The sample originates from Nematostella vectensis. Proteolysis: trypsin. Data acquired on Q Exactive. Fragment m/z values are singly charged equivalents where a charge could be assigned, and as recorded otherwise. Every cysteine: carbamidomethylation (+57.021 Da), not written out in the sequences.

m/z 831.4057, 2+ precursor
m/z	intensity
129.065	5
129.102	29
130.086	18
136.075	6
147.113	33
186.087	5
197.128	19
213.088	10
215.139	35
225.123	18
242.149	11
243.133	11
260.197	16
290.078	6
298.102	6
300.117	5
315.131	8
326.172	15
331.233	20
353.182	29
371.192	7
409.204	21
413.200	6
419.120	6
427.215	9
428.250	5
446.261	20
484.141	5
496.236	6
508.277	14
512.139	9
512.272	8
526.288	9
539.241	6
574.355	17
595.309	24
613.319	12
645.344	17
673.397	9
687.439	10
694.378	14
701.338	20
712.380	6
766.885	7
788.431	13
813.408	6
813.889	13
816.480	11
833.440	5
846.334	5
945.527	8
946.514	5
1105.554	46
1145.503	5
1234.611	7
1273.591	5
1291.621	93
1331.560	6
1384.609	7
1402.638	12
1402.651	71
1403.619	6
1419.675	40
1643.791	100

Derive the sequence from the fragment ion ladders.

The precursor m/z of 831.4057 at charge 2+ translates to a neutral mass of 1660.797 Da.

y series (read from the C-terminus; start 19.018, water plus a proton):
y1 147.113: +128.095 = K
y2 260.197: +113.084 = L/I
y3 331.233: +71.036 = A
y4 446.261: +115.028 = D
y5 574.355: +128.094 = K
y6 687.439: +113.084 = L/I
y7 816.480: +129.041 = E
y8 945.527: +129.047 = E
y9 1105.554: +160.027 = C(+57.02)
y10 1234.611: +129.057 = E
y11 1291.621: +57.010 = G
y12 1419.675: +128.054 = Q
Intact peptide (MH+) less the final y ion: 242.13 = possibly E + L/I, or K + N (order not shown)

Stepping through the b ions from the N-terminus, beginning from a proton (1.007):
b2 243.133: +242.126 = possibly E + L/I, or K + N (order not shown)
b3 371.192: +128.059 = Q
b 846.334: +475.142 = a gap, left open

Reading, N- to C-terminus: [242.126]QGECEELKDALK (unresolved stretches are given as masses). L is written for L/I.

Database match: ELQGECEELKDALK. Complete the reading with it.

242.126 Da is EL, whose residues add up to 242.127.
Whole peptide: calculated 1660.798 Da, measured 1660.797.

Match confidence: 0.99
Peak identities:
y1: 147.113
y2: 260.197
y3: 331.233
y4: 446.261
y5: 574.355
y6: 687.439
y7: 816.480
y8: 945.527
y9: 1105.554
y10: 1234.611
y11: 1291.621
y12: 1419.675
y13^2: 766.885
b2: 243.133
b3: 371.192
b7: 846.334
y1-H2O: 129.102
y1-NH3: 130.086
y4-H2O: 428.250
y12-NH3: 1402.651
y12-H2O^2: 701.338
b2-H2O: 225.123
b3-H2O: 353.182
b5-H2O: 539.241
b12-H2O: 1384.609
a2: 215.139
internal-QG: 186.087
internal-LQ: 242.149
internal-EC: 290.078
internal-QGE: 315.131
internal-ECE: 419.120